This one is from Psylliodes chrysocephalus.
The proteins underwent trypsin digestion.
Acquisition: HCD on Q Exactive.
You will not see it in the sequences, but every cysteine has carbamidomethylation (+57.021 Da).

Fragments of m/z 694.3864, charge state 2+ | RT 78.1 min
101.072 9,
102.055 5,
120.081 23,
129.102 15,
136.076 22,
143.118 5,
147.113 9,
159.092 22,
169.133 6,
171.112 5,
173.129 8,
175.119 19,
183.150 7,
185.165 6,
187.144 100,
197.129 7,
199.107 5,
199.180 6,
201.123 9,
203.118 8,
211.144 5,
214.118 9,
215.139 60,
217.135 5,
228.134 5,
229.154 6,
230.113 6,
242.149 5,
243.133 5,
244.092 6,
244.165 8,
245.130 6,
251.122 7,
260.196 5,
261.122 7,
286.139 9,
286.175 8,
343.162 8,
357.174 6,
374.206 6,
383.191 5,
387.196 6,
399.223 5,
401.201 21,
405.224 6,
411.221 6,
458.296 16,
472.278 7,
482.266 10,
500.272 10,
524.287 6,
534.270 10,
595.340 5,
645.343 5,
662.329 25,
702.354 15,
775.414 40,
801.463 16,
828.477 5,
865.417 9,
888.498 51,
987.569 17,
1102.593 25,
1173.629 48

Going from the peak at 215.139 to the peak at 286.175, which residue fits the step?
The peaks are 71.036 apart, matching alanine (A) with residue mass 71.037.

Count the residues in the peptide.
The peptide has 12 residues.

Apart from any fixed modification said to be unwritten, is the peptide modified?
No, none to report.

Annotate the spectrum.
175.12 y(1) | 405.22 y(3) | 534.27 y(4) | 662.33 y(5) | 775.41 y(6) | 888.50 y(7) | 987.57 y(8) | 1102.59 y(9) | 1173.63 y(10) | 215.14 b(2) | 286.18 b(3) | 401.20 b(4) | 500.27 b(5) | 197.13 b(2)-H2O | 383.19 b(4)-H2O | 482.27 b(5)-H2O | 595.34 b(6)-H2O | 187.14 a(2) | 472.28 a(5) | 242.15 int IQ | 286.14 int ADV | 399.22 int LADV | 101.07 Imm-Q | 102.06 Imm-E

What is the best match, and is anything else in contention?
1. TLADVLIQEMVR	very strong, 99%

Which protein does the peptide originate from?
Inositol polyphosphate 1-phosphatase (PSYICH_LOCUS13404, A0A9P0D8D4), residues 50 to 61.

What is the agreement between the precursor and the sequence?
Calculated m/z: 694.3843; error: +3.0 ppm.

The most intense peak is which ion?
m/z 187.144 is a(2): the first 2 residues (TL), charge 1+, minus CO.